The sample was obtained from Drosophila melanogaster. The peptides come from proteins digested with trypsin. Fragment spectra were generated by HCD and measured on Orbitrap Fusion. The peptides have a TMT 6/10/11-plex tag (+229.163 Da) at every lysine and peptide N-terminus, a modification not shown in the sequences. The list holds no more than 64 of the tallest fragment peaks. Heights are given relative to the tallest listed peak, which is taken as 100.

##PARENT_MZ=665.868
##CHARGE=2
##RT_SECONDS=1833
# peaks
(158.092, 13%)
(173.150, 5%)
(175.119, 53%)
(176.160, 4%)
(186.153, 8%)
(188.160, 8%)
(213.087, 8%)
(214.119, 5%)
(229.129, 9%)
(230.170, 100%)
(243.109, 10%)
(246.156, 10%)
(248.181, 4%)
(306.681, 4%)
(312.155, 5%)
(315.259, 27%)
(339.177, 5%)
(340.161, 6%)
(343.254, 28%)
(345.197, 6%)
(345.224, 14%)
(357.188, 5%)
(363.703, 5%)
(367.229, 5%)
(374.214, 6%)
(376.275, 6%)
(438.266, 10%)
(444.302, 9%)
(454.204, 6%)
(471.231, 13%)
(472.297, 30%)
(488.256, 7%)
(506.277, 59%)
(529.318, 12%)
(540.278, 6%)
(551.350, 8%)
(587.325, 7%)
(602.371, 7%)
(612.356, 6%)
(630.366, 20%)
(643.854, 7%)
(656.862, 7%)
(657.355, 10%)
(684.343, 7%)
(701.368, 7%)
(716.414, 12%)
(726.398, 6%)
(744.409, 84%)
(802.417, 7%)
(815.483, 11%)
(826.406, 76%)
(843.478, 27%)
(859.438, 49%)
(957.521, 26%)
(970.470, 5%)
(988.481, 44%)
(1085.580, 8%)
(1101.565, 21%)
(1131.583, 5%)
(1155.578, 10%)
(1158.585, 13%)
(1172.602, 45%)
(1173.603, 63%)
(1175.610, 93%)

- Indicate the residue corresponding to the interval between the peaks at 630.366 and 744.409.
  The peaks are 114.043 apart, matching asparagine (N) with residue mass 114.043.

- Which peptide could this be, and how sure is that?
  LEGTNVNQAR
Est. probability: 99%

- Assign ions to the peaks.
  175.119 is y1, 246.156 is y2, 374.214 is y3, 488.256 is y4, 587.325 is y5, 701.368 is y6, 802.417 is y7, 859.438 is y8, 988.481 is y9, 343.254 is b1, 472.297 is b2, 529.318 is b3, 630.366 is b4, 744.409 is b5, 843.478 is b6, 957.521 is b7, 1085.580 is b8, 158.092 is y1-17, 229.129 is y2-17, 357.188 is y3-17, 471.231 is y4-17, 684.343 is y6-17, 970.470 is y9-18, 612.356 is b4-18, 726.398 is b5-18, 315.259 is a1, 444.302 is a2, 602.371 is a4, 716.414 is a5, 815.483 is a6, 656.862 is p-18^2, 657.355 is p-17^2, 214.119 is internal NV, 243.109 is internal NQ, 230.170 is cleaved tag